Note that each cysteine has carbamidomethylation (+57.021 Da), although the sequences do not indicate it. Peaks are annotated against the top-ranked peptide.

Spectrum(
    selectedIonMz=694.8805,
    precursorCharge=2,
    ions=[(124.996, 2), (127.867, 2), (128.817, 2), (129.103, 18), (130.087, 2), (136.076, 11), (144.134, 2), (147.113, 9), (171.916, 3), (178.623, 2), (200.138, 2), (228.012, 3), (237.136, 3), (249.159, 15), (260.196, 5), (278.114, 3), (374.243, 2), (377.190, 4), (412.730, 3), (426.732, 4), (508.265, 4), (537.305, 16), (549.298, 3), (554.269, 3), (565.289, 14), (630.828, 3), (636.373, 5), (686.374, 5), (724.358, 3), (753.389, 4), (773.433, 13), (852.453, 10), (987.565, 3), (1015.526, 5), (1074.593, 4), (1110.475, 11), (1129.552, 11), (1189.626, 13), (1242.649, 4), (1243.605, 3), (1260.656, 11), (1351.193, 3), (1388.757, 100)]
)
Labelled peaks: y1 at 147.113, y2 at 260.196, y3 at 374.243, y4 at 537.305, y5 at 636.373, y6 at 773.433, y8 at 987.565, y9 at 1074.593, y10 at 1189.626, y11 at 1260.656, y11^2 at 630.828, b2 at 200.138, b7 at 753.389, b8 at 852.453, b8^2 at 426.732, b9 at 1015.526, b9^2 at 508.265, b10 at 1129.552, b10^2 at 565.289, b11 at 1242.649, y1-H2O at 129.103, y1-NH3 at 130.087, precursor-NH3^2 at 686.374, precursor at 1388.757, internal-HV at 237.136, internal-YN at 278.114, Imm-Y at 136.076
Proposed sequence: KADSTLHVYNIK
Estimated probability: 0.99
Mods: none
Chemical formula: C62H101N17O19
Explained intensity: 82%
Bond coverage: 10 of 11
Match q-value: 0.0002
Source protein: Bleomycin hydrolase (LOC113502864, A0A7E5WI75)
Location: 70-81
Precursor neutral mass: 1387.746 Da

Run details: Organisms in this study: Spodoptera frugiperda and Trichoplusia ni. Sample conditions: strain: High Five; material: cells; extract: tryptic peptides, high pH reversed-phase prefractionated; method: MaxQuant Andromeda peak list, HCD FTMS. Protease for the digest: trypsin. Fragment m/z values are singly charged equivalents where a charge could be assigned, and as recorded otherwise.